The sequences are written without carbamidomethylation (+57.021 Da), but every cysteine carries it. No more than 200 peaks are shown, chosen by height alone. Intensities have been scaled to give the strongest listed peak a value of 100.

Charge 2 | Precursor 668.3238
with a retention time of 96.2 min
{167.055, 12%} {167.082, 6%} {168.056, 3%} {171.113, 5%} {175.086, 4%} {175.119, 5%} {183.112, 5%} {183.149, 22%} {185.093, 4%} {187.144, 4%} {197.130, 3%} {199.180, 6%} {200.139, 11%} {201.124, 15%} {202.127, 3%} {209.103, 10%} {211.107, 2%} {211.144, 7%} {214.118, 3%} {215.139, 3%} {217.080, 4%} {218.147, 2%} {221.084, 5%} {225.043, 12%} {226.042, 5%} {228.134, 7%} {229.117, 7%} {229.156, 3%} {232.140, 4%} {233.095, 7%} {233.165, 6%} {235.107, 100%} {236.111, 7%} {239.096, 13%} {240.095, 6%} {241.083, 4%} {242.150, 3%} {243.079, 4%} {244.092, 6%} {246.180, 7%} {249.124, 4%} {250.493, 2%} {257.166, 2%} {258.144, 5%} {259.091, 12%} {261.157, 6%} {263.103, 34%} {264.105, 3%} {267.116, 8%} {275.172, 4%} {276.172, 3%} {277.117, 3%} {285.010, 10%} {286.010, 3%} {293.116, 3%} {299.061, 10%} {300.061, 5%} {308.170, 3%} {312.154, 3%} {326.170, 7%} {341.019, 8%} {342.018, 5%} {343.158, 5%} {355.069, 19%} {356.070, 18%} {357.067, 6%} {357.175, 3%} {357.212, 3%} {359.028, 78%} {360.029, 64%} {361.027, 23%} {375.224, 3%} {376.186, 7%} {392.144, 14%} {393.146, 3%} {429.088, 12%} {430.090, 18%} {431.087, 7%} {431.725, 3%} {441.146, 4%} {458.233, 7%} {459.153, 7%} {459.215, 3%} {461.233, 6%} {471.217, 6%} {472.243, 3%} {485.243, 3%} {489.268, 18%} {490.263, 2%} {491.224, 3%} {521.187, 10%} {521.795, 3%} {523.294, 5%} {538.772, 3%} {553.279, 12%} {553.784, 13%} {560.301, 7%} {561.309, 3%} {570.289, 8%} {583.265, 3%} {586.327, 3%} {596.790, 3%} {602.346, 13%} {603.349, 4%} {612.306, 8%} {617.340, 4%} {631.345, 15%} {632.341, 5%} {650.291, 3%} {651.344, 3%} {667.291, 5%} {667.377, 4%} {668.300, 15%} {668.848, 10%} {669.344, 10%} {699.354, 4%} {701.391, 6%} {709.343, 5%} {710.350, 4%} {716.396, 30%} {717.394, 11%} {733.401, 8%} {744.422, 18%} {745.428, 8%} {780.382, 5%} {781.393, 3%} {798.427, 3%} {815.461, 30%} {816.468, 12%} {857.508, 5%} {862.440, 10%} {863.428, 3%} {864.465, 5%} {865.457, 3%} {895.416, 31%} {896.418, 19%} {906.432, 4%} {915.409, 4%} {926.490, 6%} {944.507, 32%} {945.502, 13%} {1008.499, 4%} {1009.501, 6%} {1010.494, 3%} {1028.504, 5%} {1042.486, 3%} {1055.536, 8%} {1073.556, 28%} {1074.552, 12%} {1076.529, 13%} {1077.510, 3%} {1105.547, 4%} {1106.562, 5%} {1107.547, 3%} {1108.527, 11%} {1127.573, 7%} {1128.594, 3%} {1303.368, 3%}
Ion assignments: 229.16 y2-NH3+ | 235.11 a2+ | 236.11 a2+ 13C | 246.18 y2+ | 263.10 b2+ | 264.11 b2+ 13C | 343.16 internal EVN | 357.18 internal INE | 357.21 y3-H2O+ | 375.22 y3+ | 392.14 b3+ | 393.15 b3+ 13C | 471.22 internal NINE | 472.24 y4-NH3+ | 489.27 y4+ | 521.19 b4+ | 602.35 y5+ | 603.35 y5+ 13C | 699.35 y6-NH3+ | 716.40 y6+ | 717.39 y6+ 13C | 798.43 y7-NH3+ | 815.46 y7+ | 816.47 y7+ 13C | 926.49 y8-H2O+ | 944.51 y8+ | 945.50 y8+ 13C | 1055.54 y9-H2O+ | 1073.56 y9+ | 1074.55 y9+ 13C
Best candidate: DFEEVNINEVK, probability 99%
PTMs: none
Mass error: -1.8 ppm
Intensity explained: 30%
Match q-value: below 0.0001
From protein: Hydrogenase large subunit (mbhL2, O67092)
Location: 310-320
Precursor neutral mass: 1334.633 Da

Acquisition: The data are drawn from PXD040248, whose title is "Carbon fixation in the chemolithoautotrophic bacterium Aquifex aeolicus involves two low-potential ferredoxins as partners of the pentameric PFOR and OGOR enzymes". Taxon: Aquifex aeolicus. Recorded for this sample: strain: VF5; material: cells; medium: SME mineral medium with thiosulfate under H2/CO2; time: late exponential phase; extract: total protein extract (5% SDS), S-Trap digestion. Proteolysis was carried out with trypsin. Acquisition details: instrument Q Exactive, fragmentation HCD.